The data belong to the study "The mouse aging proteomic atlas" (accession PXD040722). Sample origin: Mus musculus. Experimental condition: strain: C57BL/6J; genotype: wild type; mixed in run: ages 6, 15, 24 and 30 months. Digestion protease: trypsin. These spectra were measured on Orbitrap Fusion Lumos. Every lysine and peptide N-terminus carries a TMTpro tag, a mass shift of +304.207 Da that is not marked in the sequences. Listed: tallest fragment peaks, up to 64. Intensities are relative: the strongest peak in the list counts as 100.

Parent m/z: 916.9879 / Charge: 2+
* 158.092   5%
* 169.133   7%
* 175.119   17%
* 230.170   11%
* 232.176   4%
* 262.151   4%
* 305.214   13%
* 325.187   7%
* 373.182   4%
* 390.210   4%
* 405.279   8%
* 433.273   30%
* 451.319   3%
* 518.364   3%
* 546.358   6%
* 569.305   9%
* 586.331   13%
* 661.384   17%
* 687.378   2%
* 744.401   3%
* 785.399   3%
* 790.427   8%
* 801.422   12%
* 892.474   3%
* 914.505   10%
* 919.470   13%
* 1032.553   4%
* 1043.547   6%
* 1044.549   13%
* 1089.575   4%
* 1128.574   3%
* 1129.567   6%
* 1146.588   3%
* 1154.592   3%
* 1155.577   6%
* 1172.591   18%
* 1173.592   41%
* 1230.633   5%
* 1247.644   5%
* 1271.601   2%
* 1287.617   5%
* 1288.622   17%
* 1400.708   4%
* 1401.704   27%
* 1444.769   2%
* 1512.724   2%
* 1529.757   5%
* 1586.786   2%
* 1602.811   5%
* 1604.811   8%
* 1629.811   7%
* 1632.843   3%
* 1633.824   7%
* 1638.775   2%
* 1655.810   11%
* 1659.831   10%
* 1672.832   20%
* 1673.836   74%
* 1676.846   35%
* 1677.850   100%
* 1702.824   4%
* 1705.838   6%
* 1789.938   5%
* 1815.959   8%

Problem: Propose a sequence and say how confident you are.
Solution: QLDEELGGTPVQSR
Confidence: 99%

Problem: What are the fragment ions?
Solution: {"158.092": "y1-NH3", "175.119": "y1", "262.151": "y2", "305.214": "tag ion", "325.187": "internal PVQ", "373.182": "y3-NH3", "390.210": "y3", "405.279": "a1", "433.273": "b1", "518.364": "a2", "546.358": "b2", "569.305": "y5-NH3", "586.331": "y5", "661.384": "b3", "687.378": "y6", "744.401": "y7", "790.427": "b4", "801.422": "y8", "914.505": "y9", "919.470": "b5", "1032.553": "b6", "1043.547": "y10", "1089.575": "b7", "1129.567": "b8-NH3", "1146.588": "b8", "1172.591": "y11", "1247.644": "b9", "1287.617": "y12", "1400.708": "y13"}

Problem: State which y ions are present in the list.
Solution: y1, y2, y3, y5, y6, y7, y8, y9, y10, y11, y12 and y13.

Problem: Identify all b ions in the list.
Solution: b1, b2, b3, b4, b5, b6, b7, b8 and b9.